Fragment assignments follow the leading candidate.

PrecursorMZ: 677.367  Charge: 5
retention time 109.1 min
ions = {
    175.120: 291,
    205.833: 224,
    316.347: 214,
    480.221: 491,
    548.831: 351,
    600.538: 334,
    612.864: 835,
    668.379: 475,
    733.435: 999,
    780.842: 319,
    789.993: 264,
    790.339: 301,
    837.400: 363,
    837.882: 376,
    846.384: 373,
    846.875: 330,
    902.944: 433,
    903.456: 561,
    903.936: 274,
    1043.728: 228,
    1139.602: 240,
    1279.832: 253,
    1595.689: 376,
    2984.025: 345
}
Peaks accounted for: 175.120 -> y1 +R, 548.831 -> y9 2+, 612.864 -> y10 2+ +Q, 733.435 -> y12 2+ +LQ, 480.221 -> b4, 846.384 -> b14 2+, 902.944 -> b15 2+ +L, 668.379 -> y11-NH3 2+, 780.842 -> b13-H2O 2+, 837.400 -> b14-H2O 2+
Peptide matches:
1. GH(cam)VEWPDFLSHESLLLLQQLRPQNSLLR - long shot, 15%
2. (cam)-GHVEWPDFLSHESLLLLQQLRPQNSLLR - long shot, 15%
Positional isomers that this scan does not fully resolve.
Measured neutral mass: 3381.799 Da

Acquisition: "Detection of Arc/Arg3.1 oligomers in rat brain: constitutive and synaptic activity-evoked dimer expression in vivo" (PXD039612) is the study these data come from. Organism of origin: Rattus norvegicus. Enzyme: trypsin. Fragmentation: HCD; instrument: Orbitrap Exploris 480.